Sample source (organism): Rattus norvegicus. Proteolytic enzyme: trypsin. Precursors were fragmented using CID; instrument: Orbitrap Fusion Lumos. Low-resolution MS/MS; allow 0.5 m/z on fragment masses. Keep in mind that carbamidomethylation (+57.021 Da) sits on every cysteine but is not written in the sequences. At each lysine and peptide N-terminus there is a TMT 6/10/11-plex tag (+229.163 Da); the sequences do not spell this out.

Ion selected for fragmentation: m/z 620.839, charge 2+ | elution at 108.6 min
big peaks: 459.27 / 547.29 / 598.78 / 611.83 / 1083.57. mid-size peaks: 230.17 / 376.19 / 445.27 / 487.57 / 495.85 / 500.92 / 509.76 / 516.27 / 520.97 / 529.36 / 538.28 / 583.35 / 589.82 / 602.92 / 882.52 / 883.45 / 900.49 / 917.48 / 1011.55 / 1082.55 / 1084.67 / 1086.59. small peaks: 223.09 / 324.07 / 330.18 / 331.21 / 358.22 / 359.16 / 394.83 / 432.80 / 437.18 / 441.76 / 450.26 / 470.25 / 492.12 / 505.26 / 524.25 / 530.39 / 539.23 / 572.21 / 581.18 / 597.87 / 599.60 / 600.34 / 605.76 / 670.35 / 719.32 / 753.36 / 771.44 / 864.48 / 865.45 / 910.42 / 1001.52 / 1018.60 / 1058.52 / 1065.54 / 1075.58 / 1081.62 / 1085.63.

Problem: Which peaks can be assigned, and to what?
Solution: 223.09 is y2 | 324.07 is y3 | 910.42 is y8 | 487.57 is b2 | 600.34 is b3 | 917.48 is b6 | 1018.60 is b7 | 509.76 is b7++ | 1075.58 is b8 | 538.28 is b8++ | 470.25 is b2-NH3 | 583.35 is b3-NH3 | 670.35 is b4-NH3 | 771.44 is b5-NH3 | 900.49 is b6-NH3 | 1001.52 is b7-NH3 | 1058.52 is b8-NH3 | 459.27 is a2 | 611.83 is precursor-H2O++

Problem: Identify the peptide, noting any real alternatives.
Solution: TRLSTETGF
P(correct): 0.99
Runners-up: none found

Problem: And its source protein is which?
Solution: Ornithine transcarbamylase, mitochondrial (Otc, P00481), residues 93 to 101.